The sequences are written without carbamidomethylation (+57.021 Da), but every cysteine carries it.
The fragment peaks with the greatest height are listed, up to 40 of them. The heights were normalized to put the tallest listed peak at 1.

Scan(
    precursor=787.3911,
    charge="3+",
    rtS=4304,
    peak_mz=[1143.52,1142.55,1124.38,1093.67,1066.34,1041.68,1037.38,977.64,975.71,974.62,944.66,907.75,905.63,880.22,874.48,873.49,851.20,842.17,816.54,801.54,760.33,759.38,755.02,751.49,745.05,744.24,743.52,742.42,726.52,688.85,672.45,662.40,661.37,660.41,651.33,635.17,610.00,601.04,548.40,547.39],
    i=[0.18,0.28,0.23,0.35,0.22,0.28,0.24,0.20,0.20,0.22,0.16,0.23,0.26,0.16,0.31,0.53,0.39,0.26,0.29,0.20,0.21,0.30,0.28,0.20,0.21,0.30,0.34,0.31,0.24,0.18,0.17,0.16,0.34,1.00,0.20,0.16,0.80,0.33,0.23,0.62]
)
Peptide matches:
1. IFQYTDN(+0.98)GTTPFTGGVLCVLR (confidence 70%)
2. IFQ(+0.98)YTDNGTTPFTGGVLCVLR (confidence 5%)
These differ only in where the modification sits.
Annotated peaks under the best match:
y4: 547.39
y4 isotope: 548.40
y11++: 610.00
y5: 660.41
y5 isotope: 661.37
y6-NH3: 742.42
y6: 759.38
b15++: 801.54
y7: 816.54
b16-H2O++: 842.17
b16++: 851.20
y8: 873.49
y8 isotope: 874.48
b17++: 907.75
y9: 974.62
y18-H2O++: 977.64
b19++: 1037.38
y19-H2O++ or b9: 1041.68
b20++: 1093.67
y20++: 1124.38
b10: 1142.55
b10 isotope: 1143.52

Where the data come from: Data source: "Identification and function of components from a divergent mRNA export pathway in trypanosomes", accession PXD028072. Sample: Trypanosoma cruzi Dm28c. Sample details: strain: Dm28c; genotype: wild type. Proteolysis: trypsin. Note that the instrument was LTQ Orbitrap XL ETD. Fragment masses are of low resolution, good to about 0.5 m/z.